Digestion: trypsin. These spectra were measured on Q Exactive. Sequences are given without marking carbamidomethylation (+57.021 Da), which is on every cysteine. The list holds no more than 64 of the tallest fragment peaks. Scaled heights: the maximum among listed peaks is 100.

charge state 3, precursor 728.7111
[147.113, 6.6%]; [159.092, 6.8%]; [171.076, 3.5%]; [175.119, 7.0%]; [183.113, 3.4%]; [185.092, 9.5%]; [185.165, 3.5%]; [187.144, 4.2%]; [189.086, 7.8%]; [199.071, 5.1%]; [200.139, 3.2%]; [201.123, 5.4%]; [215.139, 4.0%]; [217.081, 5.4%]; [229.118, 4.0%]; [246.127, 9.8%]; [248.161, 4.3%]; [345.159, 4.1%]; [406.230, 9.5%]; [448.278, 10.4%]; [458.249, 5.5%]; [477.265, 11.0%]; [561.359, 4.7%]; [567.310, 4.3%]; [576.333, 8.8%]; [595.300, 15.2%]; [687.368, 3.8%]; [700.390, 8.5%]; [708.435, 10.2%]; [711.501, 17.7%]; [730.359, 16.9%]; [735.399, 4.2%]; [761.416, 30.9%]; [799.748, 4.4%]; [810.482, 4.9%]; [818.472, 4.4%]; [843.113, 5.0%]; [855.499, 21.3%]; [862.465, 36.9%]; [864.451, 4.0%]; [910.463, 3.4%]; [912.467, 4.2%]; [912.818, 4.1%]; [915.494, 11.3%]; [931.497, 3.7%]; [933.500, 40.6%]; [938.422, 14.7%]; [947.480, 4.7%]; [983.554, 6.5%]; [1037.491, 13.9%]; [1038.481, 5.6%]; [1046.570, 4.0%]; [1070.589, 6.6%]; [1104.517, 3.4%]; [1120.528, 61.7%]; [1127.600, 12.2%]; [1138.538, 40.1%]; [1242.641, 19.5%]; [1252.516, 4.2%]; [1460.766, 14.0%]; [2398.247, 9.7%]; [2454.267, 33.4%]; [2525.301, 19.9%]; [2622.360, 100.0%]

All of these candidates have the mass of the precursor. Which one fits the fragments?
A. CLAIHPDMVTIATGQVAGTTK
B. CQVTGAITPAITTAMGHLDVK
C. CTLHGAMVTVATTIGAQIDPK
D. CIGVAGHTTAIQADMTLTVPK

A fits best.

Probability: 99%
What each peak is:
m/z 147.113: y1
m/z 183.113: int VT-H2O
m/z 187.144: int TI-CO
m/z 201.123: int VT
m/z 215.139: int TI
m/z 246.127: a2
m/z 248.161: y2
m/z 345.159: b3
m/z 406.230: y4
m/z 477.265: y5
m/z 567.310: a5
m/z 576.333: y6
m/z 595.300: b5
m/z 687.368: y7-NH3
m/z 761.416: y8
m/z 862.465: y9
m/z 915.494: y10-H2O
m/z 933.500: y10
m/z 938.422: b8
m/z 1037.491: b9
m/z 1120.528: b10-H2O
m/z 1138.538: b10